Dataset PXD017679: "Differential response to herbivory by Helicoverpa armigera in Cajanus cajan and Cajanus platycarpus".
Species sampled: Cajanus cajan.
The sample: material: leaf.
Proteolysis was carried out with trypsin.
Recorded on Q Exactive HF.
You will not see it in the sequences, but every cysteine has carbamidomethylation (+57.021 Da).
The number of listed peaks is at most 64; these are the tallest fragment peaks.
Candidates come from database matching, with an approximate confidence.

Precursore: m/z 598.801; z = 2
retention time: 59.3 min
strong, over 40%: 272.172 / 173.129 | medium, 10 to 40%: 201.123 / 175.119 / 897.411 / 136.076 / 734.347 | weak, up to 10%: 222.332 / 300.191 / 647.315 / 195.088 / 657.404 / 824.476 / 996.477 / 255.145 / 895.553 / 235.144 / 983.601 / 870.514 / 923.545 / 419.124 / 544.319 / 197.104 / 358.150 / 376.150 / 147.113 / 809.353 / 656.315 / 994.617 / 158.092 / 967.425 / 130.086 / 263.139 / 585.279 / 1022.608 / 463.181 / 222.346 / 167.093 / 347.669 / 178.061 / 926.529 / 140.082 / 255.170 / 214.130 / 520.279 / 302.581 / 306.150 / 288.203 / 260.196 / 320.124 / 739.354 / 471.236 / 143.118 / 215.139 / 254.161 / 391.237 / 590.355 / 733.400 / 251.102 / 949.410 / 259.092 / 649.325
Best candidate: SLVYSPYDPR (high, 99%)
PTMs: none; Formula: C55H81N13O17; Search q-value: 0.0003; Neutral mass: 1195.587 Da
Marked peaks:
136.076	Y immonium
158.092	y1-NH3
173.129	a2
175.119	y1
201.123	b2
235.144	internal VY-CO
251.102	internal YS
254.161	y2-H2O
255.145	y2-NH3
263.139	internal VY
272.172	y2
300.191	b3
376.150	internal PYD
463.181	internal SPYD
647.315	y5
734.347	y6
897.411	y7
996.477	y8
Probable co-eluting peptide: GHYLNATAGTCEEMIK, 3+, precursor 598.94. Ions: y1 147.113, b2 195.088, y2 260.196, b3 358.150, y3 391.237, b4 471.236, y4 520.279, b5 585.279, y5 649.325, b6 656.315, y6 809.353, y8 967.425